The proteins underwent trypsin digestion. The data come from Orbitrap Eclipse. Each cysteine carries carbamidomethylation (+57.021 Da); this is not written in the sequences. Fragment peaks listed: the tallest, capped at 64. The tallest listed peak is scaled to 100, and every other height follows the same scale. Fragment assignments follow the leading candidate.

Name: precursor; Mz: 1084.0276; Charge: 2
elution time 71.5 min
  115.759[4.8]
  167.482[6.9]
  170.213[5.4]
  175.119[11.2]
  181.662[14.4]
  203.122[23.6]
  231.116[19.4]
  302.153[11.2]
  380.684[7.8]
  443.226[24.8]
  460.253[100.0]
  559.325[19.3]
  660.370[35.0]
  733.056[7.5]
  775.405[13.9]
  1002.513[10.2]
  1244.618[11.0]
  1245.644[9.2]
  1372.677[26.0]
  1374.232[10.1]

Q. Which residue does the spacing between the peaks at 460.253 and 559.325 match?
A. The residue matching the gap of 99.072 is valine (V), residue mass 99.068.

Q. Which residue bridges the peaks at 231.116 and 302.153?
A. The residue matching the gap of 71.037 is alanine (A), residue mass 71.037.

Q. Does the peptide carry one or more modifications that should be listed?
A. Nope.

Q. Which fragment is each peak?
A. 175.119 is y(1), 203.122 is a(2), 231.116 is b(2), 302.153 is b(3), 443.226 is y(4)-NH3, 460.253 is y(4), 559.325 is y(5), 660.370 is y(6), 775.405 is y(7), 1002.513 is y(9), 1244.618 is y(11), 1372.677 is y(13)

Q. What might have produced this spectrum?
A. MVASTSAFGANQNIDTVPTSR
Reliability: 0.99

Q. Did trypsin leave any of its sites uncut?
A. It has none.